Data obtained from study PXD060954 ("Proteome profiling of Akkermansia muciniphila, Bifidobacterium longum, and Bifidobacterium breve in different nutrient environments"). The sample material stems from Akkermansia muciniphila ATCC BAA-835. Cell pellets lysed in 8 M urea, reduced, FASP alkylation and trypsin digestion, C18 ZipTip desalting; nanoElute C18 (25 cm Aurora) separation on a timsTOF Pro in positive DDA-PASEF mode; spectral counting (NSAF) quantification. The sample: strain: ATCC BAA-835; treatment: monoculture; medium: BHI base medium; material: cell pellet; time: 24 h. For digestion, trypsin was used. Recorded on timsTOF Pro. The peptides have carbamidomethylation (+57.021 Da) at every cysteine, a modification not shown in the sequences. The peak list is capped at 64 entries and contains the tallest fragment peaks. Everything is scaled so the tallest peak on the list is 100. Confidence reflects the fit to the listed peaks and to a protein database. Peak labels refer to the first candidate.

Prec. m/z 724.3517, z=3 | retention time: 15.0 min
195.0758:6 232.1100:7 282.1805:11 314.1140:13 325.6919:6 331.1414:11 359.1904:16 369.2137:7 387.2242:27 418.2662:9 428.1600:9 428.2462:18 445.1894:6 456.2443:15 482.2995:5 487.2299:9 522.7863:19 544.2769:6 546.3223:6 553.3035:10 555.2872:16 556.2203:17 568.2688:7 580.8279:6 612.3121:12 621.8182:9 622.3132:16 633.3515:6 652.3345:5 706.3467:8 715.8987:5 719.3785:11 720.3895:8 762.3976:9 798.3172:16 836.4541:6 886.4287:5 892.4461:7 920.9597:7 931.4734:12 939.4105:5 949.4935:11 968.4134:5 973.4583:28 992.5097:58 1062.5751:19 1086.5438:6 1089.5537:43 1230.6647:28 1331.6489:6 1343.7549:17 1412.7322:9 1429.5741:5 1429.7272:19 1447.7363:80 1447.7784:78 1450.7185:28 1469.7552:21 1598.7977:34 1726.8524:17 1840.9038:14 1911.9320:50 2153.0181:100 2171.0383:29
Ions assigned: 418.2662 is y4, 886.4287 is y8, 973.4583 is y9 +S, 487.2299 is y9++, 1086.5438 is y10 +L, 621.8182 is y12++ +GV, 1412.7322 is y14 +GI, 1469.7552 is y15 +G, 1598.7977 is y16 +E, 1726.8524 is y17 +Q, 892.4461 is y18++ +G, 1840.9038 is y19 +G, 920.9597 is y19++, 1911.9320 is y20 +A, 331.1414 is b3 +QMA, 445.1894 is b5 +GG, 652.3345 is y6-H2O, 314.1140 is b3-NH3, 428.1600 is b5-NH3, 556.2203 is b6-NH3, 798.3172 is b9-H2O, 968.4134 is b11-H2O, 232.1100 is a2, 2171.0383 is parent
Rank 1: QMAGGQEGGIGVLSTDHDASLK
Estimated probability: 99%
Alternatives: nothing close
PTMs: none
Formula: C89H147N27O34S
Explained intensity: 31%
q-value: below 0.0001
Protein match: cysteine desulfurase (Amuc_0470, B2UNT8)
Location: 79-100
Residues the ladder does not order: Q1-M2, G9-I10, G11-V12, T15-D18, A19-K22